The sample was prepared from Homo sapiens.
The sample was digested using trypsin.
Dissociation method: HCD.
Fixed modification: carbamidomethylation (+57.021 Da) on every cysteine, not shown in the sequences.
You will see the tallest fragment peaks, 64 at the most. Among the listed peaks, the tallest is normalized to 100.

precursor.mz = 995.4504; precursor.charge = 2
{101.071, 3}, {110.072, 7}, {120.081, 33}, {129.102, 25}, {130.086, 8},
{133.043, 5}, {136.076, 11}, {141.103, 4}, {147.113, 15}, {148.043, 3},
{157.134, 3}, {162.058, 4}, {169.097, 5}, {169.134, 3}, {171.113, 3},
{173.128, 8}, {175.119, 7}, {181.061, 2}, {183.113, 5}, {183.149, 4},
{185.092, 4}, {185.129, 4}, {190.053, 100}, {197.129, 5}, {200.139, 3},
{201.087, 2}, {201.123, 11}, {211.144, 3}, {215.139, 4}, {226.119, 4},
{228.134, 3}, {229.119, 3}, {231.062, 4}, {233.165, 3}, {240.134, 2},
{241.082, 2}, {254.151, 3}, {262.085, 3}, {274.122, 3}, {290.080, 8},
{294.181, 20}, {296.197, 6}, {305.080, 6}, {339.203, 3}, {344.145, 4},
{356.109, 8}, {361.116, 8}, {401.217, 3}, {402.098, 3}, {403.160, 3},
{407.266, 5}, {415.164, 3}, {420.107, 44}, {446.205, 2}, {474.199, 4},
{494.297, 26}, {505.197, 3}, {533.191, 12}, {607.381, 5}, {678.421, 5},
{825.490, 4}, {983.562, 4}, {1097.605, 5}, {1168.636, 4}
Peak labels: 190.053 b1 | 420.107 b3 | 120.081 imm. F | 494.297 y4 | 129.102 y1-H2O | 294.181 y2 | 147.113 y1 | 533.191 b4 | 201.123 int IS | 290.080 int CE | 361.116 int CEA | 130.086 y1-NH3 | 356.109 b3-CH4SO | 173.128 int IS-CO | 305.080 b2 | 607.381 y5 | 678.421 y6 | 183.113 int IS-H2O | 133.043 imm. C(cam) | 407.266 y3 | 1097.605 y10 | 162.058 a1 | 344.145 int DDL | 474.199 int LCEA | 983.562 y9 | 1168.636 y11 | 185.129 int AI | 825.490 y7 | 231.062 int DD | 274.122 int LC | 402.098 b3-H2O | 262.085 int CE-CO | 157.134 int AI-CO | 229.119 int DL | 505.197 a4 | 241.082 b2-CH4SO | 201.087 int EA
Best hit: (ac)-M(ox)DDLCEANGTFAISLFK
Reliability: very high, 99%
Competing matches: n/a
Modified residues: acetylation on the N-terminus and oxidation on M1
Precursor mass error: +0.1 ppm
Bonds covered: 14 of 16
Taxon: Homo sapiens
Stretches of unproven order: C5-E6, G9-T10